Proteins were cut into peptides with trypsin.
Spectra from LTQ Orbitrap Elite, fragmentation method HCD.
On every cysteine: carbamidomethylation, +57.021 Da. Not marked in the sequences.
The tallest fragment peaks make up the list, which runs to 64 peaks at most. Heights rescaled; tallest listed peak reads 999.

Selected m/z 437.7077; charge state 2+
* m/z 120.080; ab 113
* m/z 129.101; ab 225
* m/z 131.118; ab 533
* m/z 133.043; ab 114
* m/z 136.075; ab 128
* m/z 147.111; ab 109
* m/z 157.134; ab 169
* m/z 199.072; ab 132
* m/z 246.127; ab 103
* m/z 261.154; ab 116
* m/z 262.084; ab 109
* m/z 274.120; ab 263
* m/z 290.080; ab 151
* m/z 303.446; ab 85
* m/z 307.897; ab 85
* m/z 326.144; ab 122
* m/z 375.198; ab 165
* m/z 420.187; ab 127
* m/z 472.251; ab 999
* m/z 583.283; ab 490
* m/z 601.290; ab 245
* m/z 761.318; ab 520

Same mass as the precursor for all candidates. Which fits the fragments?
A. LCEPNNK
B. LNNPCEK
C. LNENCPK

Pick A, LCEPNNK.

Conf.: confident
Fragment assignments: y1 (147.111) | y2 (261.154) | y3 (375.198) | y4 (472.251) | y5 (601.290) | y6 (761.318) | b2 (274.120) | y1-H2O (129.101) | y5-H2O (583.283) | a2 (246.127) | CE-CO internal (262.084) | CE internal (290.080) | PNN internal (326.144) | imm C(cam) (133.043)